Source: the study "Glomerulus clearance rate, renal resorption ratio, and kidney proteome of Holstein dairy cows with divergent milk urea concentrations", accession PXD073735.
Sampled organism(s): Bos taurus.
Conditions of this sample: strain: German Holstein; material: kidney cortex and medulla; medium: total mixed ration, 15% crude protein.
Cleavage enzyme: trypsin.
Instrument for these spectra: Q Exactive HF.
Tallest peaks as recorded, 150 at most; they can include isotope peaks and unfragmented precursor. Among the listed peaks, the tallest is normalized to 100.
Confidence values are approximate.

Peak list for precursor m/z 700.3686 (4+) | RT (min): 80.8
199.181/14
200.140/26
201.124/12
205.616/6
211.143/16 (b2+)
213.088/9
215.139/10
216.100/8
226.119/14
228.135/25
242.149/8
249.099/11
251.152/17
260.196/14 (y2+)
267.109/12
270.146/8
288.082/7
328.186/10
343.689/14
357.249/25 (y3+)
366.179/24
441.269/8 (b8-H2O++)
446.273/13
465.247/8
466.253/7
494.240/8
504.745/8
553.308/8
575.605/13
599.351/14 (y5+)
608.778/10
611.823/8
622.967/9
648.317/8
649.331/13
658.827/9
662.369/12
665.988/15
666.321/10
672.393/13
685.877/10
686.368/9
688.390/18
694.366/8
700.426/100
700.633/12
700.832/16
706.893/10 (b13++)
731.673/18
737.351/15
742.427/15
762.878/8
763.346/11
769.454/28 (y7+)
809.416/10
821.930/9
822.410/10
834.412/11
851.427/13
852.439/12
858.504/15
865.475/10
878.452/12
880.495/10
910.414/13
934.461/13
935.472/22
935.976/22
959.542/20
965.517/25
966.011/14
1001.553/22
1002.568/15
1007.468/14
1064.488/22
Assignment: LPDPLILHPGPVYAMDGDQGINQPIK
Chance of being right: 90%
Alternatives: none close
Chemical formula: C127H200N32O37S
Error: -0.7 ppm
Cleavages seen: 6 of 25
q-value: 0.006
Organism: Bos taurus
Order taken from the database: L1-P2, D3-Y13, A14-Q19, G20-I21, N22-Q23, I25-K26